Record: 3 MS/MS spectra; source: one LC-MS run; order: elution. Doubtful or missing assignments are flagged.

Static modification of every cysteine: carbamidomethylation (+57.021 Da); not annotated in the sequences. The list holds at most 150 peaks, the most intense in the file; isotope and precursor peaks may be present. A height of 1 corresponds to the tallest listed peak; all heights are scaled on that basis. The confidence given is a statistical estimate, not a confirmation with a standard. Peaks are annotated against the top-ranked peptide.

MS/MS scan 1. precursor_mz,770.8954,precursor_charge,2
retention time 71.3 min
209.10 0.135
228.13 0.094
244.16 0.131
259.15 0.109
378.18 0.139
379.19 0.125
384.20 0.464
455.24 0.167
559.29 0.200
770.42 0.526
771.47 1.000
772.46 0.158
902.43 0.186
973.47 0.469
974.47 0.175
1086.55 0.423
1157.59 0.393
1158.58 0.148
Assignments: 228.13 is int. LN, 259.15 is a2, 973.47 is y8, 974.47 is y8 iso1, 1086.55 is y9, 1157.59 is y10
What it could be: {"[Acetyl]-MIPAIENRDLNGR": "25%", "another sequence or form": "75%"}

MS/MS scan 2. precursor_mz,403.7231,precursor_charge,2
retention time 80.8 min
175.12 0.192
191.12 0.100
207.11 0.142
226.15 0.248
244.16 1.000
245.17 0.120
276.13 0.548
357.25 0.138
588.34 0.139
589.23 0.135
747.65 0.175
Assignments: 226.15 is y2-H2O, 244.16 is y2, 245.17 is y2 iso1, 276.13 is b2, 357.25 is y3
What it could be: {"M[Oxidation]KSSLPK": "35%", "another sequence or form": "65%"}

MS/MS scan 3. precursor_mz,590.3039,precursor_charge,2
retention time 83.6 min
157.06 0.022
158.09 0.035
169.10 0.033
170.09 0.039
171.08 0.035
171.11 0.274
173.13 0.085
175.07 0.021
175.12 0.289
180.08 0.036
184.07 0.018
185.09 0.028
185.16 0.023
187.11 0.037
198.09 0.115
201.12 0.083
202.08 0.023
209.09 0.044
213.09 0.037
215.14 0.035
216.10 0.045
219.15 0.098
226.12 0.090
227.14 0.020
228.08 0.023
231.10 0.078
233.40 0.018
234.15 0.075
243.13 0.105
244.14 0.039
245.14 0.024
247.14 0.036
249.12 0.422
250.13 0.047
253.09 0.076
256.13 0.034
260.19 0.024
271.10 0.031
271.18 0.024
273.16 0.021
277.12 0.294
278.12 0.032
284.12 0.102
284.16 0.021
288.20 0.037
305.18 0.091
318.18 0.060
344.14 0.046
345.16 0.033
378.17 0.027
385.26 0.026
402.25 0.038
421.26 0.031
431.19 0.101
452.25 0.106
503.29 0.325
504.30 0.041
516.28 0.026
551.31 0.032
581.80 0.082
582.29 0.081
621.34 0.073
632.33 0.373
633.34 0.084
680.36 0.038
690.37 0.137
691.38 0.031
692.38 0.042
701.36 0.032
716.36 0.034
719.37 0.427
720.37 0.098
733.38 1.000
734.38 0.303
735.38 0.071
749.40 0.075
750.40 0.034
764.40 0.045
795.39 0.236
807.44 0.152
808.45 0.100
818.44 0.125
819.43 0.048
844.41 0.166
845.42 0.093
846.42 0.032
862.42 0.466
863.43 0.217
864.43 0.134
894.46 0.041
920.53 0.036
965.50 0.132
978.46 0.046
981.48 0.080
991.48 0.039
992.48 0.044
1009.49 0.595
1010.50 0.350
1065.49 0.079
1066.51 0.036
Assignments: no ion series assigned
What it could be: no peptide assigned

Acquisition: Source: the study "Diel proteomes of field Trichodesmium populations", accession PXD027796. Hand-picked colonies rinsed in filtered seawater, collected on 0.2 µm filters and flash frozen; SDS protein extraction, tube-gel trypsin digestion; 4 h C18 nanoLC gradient on a Q Exactive HF, MS1 m/z 380-1280, data-dependent acquisition. Sample conditions: organism: Trichodesmium; material: colonies of mixed morphology; setting: open ocean surface, subtropical Atlantic; extract: SDS protein extract, tryptic digest. Cleavage enzyme: trypsin. Spectra from Q Exactive HF.